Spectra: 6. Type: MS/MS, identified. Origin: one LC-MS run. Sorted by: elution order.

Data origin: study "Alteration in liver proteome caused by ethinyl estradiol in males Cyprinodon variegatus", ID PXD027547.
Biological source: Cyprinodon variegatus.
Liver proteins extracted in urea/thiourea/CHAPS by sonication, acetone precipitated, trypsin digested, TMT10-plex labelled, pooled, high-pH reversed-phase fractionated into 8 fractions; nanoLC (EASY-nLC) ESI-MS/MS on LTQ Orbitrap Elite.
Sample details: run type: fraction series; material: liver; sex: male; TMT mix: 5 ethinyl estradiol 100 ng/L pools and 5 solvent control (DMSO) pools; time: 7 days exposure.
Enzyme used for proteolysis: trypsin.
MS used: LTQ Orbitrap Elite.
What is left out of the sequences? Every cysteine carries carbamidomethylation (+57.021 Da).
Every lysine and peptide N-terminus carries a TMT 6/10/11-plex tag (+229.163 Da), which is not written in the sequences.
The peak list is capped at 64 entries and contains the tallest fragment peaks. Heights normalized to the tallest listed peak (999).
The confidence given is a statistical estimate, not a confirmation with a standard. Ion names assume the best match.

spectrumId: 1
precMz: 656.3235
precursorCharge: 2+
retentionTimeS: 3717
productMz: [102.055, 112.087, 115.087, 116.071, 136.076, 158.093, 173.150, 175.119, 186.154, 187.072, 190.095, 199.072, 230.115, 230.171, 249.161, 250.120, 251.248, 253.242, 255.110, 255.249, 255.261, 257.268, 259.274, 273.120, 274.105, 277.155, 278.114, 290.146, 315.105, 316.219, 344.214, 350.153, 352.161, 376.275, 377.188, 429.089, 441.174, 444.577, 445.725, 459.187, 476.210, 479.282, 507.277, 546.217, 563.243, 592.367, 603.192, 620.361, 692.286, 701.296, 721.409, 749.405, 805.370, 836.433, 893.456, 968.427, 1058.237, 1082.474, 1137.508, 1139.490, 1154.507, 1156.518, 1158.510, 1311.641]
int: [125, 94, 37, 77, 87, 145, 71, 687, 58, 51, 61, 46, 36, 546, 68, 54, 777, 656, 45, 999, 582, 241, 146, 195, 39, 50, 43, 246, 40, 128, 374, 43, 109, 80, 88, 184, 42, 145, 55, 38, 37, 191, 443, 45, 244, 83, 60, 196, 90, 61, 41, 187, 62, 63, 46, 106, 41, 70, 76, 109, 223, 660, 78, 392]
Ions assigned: y1 = 175.119, y2 = 290.146, y4 = 476.210, y5 = 563.243, y6 = 692.286, y7 = 805.370, y8 = 968.427, b1 = 344.214, b2 = 507.277, b3 = 620.361, b4 = 749.405, b5 = 836.433, b6 = 893.456, y1-NH3 = 158.093, y2-NH3 = 273.120, y4-NH3 = 459.187, y5-NH3 = 546.217, a1 = 316.219, a2 = 479.282, a3 = 592.367, a4 = 721.409, precursor = 1311.641, internal-ESG = 274.105, imm. E = 102.055, imm. R-NH3 = 112.087, imm. Y = 136.076, cleaved tag = 230.171
Best match: NYIESGEDR (confidence 0.99)
PTMs: only the fixed ones
Theoretical neutral mass: 1310.6305 Da
Precursor mass error: +1.4 ppm
From protein: Carboxylesterase type B domain-containing protein (A0A3Q2CHF6)
Measured neutral mass: 1310.632 Da

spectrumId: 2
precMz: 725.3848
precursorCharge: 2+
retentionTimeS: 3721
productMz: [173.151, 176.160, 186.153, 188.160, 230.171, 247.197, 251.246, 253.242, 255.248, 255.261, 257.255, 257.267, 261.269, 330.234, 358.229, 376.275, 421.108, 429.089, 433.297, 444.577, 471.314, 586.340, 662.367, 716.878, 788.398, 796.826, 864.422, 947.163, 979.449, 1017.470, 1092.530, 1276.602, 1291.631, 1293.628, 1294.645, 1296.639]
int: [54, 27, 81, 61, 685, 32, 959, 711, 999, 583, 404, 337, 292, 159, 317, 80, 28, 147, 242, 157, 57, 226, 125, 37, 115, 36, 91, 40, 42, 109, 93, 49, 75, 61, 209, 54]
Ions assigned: y1 = 376.275, y2 = 433.297, y4 = 662.367, y6 = 864.422, y7 = 979.449, y8 = 1092.530, b1 = 358.229, b2 = 471.314, b3 = 586.340, b5 = 788.398, b7 = 1017.470, a1 = 330.234, precursor-NH3^2 = 716.878, cleaved tag = 230.171
Best match: QLDSDNDGK (confidence 0.99)
PTMs: only the fixed ones
Theoretical neutral mass: 1448.7513 Da
Precursor mass error: +2.6 ppm
From protein: S100 calcium binding protein U (A0A3Q2EBL7)
Measured neutral mass: 1448.755 Da

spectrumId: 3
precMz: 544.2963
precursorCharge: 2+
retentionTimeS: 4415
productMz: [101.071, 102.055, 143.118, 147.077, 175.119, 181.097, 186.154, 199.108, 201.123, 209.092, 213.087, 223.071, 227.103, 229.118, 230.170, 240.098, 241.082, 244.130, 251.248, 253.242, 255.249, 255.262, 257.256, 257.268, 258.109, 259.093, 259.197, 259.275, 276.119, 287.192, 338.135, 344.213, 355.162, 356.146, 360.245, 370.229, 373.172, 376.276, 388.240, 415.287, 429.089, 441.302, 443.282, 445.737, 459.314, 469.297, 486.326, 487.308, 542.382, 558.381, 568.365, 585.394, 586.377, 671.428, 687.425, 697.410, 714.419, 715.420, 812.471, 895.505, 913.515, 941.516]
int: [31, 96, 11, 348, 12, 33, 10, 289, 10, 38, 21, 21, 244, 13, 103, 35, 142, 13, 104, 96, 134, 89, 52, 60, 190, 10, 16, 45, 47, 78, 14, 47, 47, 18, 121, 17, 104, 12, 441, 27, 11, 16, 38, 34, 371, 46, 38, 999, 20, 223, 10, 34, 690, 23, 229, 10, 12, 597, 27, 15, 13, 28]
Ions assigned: y1 = 147.077, y2 = 276.119, y3 = 373.172, b1 = 287.192, b2 = 388.240, b3 = 487.308, b4 = 586.377, b5 = 715.420, b6 = 812.471, b7 = 941.516, y2-H2O = 258.109, y2-NH3 = 259.093, y3-H2O = 355.162, y3-NH3 = 356.146, b2-H2O = 370.229, b3-H2O = 469.297, b4-H2O = 568.365, b5-H2O = 697.410, a1 = 259.197, a2 = 360.245, a3 = 459.314, a4 = 558.381, a5 = 687.425, a7 = 913.515, internal-EP-CO = 199.108, internal-TV = 201.123, internal-EP-H2O = 209.092, internal-EP = 227.103, internal-VE = 229.118, imm. Q = 101.071, imm. E = 102.055, cleaved tag = 230.170
Best match: GTVVEPEQ (confidence 0.99)
PTMs: only the fixed ones
Theoretical neutral mass: 1086.5760 Da
Precursor mass error: +1.9 ppm
From protein: Large ribosomal subunit protein uL6 (A0A3Q2CKD1)
Measured neutral mass: 1086.578 Da

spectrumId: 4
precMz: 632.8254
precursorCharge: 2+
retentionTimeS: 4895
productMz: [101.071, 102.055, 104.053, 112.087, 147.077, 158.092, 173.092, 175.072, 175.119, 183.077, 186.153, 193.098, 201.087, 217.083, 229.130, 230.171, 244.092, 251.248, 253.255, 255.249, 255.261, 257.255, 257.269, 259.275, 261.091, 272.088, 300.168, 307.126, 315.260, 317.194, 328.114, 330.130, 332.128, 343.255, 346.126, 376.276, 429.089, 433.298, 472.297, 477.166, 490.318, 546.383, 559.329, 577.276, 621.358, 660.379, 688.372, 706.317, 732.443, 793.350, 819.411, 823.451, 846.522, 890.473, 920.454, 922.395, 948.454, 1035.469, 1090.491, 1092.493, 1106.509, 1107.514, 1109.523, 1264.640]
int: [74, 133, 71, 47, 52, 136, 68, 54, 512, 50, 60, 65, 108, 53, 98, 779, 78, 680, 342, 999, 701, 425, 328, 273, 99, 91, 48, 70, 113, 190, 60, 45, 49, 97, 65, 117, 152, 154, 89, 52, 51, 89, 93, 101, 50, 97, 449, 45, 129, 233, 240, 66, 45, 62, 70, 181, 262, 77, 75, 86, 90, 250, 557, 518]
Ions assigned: y1 = 175.119, y3 = 317.194, y5 = 577.276, y6 = 706.317, y7 = 793.350, y8 = 922.395, b1 = 343.255, b2 = 472.297, b3 = 559.329, b4 = 688.372, b5 = 819.411, b6 = 948.454, y1-NH3 = 158.092, y2-NH3 = 229.130, y3-NH3 = 300.168, a1 = 315.260, a4 = 660.379, a6 = 920.454, precursor = 1264.640, internal-ESE-H2O = 328.114, internal-MEA = 332.128, internal-ESE = 346.126, internal-ESEM = 477.166, imm. E = 102.055, imm. M = 104.053, imm. R-NH3 = 112.087, cleaved tag = 230.171
Best match: LESEMEAAR (confidence 0.99)
PTMs: only the fixed ones
Theoretical neutral mass: 1263.6332 Da
Precursor mass error: +2.4 ppm
From protein: Non-POU domain containing, octamer-binding (A0A3Q2CCZ7)
Measured neutral mass: 1263.636 Da

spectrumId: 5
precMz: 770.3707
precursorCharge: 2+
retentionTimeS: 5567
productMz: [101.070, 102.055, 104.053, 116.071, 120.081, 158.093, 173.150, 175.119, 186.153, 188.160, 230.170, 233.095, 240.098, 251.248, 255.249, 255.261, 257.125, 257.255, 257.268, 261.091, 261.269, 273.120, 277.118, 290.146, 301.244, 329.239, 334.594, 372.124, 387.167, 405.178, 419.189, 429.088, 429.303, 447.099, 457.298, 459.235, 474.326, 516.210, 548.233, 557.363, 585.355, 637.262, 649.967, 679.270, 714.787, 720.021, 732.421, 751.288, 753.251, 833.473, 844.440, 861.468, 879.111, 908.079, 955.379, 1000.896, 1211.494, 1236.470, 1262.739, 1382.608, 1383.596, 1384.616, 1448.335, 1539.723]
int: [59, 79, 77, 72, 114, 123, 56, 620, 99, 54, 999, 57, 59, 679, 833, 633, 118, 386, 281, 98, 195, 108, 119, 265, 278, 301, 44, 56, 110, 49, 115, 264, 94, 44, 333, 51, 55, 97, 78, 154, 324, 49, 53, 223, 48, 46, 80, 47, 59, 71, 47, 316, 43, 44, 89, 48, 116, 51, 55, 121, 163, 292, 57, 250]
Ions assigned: y1 = 175.119, y2 = 290.146, y3 = 419.189, y4 = 548.233, y5 = 679.270, y7 = 955.379, y9 = 1211.494, b1 = 329.239, b2 = 457.298, b3 = 585.355, b4 = 732.421, b5 = 861.468, y1-NH3 = 158.093, y2-NH3 = 273.120, b5-NH3 = 844.440, a1 = 301.244, a2 = 429.303, a3 = 557.363, a5 = 833.473, precursor = 1539.723, internal-QFE-H2O = 387.167, internal-QFE = 405.178, imm. Q = 101.070, imm. E = 102.055, imm. M = 104.053, imm. F = 120.081, cleaved tag = 230.170
Best match: VQQFEMEEDR (confidence 0.99)
PTMs: only the fixed ones
Theoretical neutral mass: 1538.7238 Da
Precursor mass error: +2.0 ppm
Measured neutral mass: 1538.727 Da

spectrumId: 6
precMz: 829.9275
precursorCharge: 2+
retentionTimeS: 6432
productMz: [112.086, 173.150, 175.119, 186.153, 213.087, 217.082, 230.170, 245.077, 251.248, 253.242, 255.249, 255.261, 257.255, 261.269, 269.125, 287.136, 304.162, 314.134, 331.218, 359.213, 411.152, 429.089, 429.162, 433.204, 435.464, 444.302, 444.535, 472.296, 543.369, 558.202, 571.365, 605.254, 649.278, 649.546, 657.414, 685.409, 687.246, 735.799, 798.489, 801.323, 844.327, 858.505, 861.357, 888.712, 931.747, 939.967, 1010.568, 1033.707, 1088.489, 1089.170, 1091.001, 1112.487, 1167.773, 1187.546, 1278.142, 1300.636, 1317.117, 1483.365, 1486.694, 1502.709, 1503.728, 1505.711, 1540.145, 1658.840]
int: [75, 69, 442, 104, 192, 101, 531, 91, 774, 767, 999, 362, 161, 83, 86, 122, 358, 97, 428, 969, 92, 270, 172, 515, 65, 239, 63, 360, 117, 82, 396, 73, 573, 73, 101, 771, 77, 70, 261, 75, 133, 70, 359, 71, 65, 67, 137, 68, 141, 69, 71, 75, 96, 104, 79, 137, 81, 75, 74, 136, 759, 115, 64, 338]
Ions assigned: y1 = 175.119, y2 = 304.162, y3 = 433.204, y5 = 649.278, y7 = 861.357, y9 = 1088.489, y10 = 1187.546, y11 = 1300.636, b1 = 359.213, b2 = 472.296, b3 = 571.365, b4 = 685.409, b5 = 798.489, b7 = 1010.568, y2-NH3 = 287.136, y7-NH3 = 844.327, a1 = 331.218, a2 = 444.302, a3 = 543.369, a4 = 657.414, precursor = 1658.840, internal-PD = 213.087, internal-DT = 217.082, internal-DE = 245.077, internal-PDT = 314.134, internal-PDTD = 429.162, internal-PDTDE = 558.202, internal-PDTDEE = 687.246, imm. R-NH3 = 112.086, cleaved tag = 230.170
Best match: ELVNLPDTDEER (confidence 0.99)
PTMs: only the fixed ones
Theoretical neutral mass: 1657.8362 Da
Precursor mass error: +2.6 ppm
From protein: Apolipoprotein Bb, tandem duplicate 2 (A0A3Q2C8H7)
Measured neutral mass: 1657.840 Da